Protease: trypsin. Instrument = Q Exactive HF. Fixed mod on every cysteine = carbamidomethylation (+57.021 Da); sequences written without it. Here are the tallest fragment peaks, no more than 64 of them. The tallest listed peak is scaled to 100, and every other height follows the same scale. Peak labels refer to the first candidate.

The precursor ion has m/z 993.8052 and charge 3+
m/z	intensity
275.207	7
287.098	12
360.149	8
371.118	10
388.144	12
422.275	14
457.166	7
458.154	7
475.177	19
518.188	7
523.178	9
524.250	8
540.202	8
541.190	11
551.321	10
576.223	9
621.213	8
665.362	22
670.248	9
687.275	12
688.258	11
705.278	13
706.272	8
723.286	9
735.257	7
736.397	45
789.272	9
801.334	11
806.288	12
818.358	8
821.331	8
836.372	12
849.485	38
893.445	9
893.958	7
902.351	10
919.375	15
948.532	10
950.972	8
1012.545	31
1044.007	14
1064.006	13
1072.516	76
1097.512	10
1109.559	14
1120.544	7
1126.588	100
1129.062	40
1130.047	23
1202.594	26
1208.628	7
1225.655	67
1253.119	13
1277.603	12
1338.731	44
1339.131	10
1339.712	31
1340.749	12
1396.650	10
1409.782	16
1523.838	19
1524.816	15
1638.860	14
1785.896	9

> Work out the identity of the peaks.
  1126.588 y9
  1072.516 y19++
  1225.655 y10
  736.397 y6
  1338.731 y11
  1129.062 y20++
  849.485 y7
  1012.545 y8
  1202.594 y21++
  665.362 y5
  1523.838 y13
  475.177 b5
  1409.782 y12
  422.275 y3
  1638.860 y14
  1109.559 y9-NH3
  1044.007 y18++
  1064.006 y19-NH3++
  705.278 b7-H2O
  1253.119 y22++
  287.098 int(NGD)
  388.144 int(TNGD)
  836.372 b8
  551.321 y4
  1339.131 y24++
  893.445 y15++
  576.223 b6
  723.286 b7
  1785.896 y15
  706.272 b7-NH3
  950.972 y16++
  818.358 b8-H2O
  360.149 b4
  457.166 b5-H2O
  1120.544 y20-NH3++
  458.154 b5-NH3
  275.207 y2
  1208.628 y10-NH3

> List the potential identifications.
STNGDTFLGGEDFDNALVNYLANEFKK, probability 99%

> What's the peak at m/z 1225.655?
The ion y10 gives the peak at m/z 1225.655; it corresponds to the last 10 residues (VNYLANEFKK), charge 1+.